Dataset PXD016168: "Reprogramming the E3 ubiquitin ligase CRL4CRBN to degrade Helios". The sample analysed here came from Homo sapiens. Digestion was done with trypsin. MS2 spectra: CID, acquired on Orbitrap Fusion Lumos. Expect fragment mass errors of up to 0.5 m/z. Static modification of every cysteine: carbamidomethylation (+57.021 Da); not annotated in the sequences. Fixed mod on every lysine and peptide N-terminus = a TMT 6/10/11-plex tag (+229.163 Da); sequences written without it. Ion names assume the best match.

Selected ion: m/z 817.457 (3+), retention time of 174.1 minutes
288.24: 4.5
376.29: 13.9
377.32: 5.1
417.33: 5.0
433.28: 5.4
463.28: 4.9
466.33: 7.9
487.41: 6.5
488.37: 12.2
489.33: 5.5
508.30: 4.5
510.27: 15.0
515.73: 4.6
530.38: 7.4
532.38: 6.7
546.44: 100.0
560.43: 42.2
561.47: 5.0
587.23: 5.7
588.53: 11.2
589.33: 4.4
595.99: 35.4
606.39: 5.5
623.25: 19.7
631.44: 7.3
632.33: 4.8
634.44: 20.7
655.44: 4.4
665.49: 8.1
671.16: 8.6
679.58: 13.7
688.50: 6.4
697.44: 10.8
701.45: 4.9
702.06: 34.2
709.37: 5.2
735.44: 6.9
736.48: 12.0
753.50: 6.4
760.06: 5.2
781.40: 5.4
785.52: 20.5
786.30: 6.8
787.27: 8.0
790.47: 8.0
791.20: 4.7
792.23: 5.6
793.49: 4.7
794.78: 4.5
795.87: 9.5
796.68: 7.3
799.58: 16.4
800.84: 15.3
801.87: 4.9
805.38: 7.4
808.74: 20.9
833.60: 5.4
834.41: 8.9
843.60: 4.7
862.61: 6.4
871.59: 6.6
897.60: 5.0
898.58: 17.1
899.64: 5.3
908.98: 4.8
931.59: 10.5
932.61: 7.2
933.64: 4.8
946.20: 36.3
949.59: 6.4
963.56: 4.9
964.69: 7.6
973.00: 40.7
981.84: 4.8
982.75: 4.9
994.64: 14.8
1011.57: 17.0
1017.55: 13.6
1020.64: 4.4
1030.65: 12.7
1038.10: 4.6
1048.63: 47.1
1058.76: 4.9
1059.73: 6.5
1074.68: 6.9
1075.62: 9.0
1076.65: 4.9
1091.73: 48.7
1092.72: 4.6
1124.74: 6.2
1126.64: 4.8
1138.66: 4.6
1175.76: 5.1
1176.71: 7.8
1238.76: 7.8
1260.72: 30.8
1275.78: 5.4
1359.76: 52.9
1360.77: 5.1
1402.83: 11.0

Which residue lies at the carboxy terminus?
K (lysine).

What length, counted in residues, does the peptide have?
Its length is 19 residues.

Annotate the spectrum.
376.29 (y1), 463.28 (y2), 560.43 (y3), 697.44 (y4), 897.60 (y6), 994.64 (y7), 1091.73 (y8), 546.44 (y8^2), 595.99 (y9^2), 1402.83 (y11), 702.06 (y11^2), 982.75 (y16^2), 487.41 (b3), 634.44 (b4), 862.61 (b6), 949.59 (b7), 1048.63 (b8), 1260.72 (b10), 1359.76 (b11), 946.20 (b16^2), 1038.10 (b18^2), 793.49 (y5-17), 931.59 (b7-18), 377.32 (y1 M+1), 561.47 (y3 M+1), 932.61 (b7-18 M+1), 1092.72 (y8 M+1), 1360.77 (b11 M+1)

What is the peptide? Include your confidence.
GSIFPMSVPDVPPSIHPSK
How sure: confident
Alternative assignments: none in contention

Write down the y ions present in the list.
y1, y2, y3, y4, y6, y7, y8, y9, y11 and y16.

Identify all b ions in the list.
b3, b4, b6, b7, b8, b10, b11, b16 and b18.

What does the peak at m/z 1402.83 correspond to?
That peak, m/z 1402.83, is y11: the last 11 residues (PDVPPSIHPSK), charge 1+.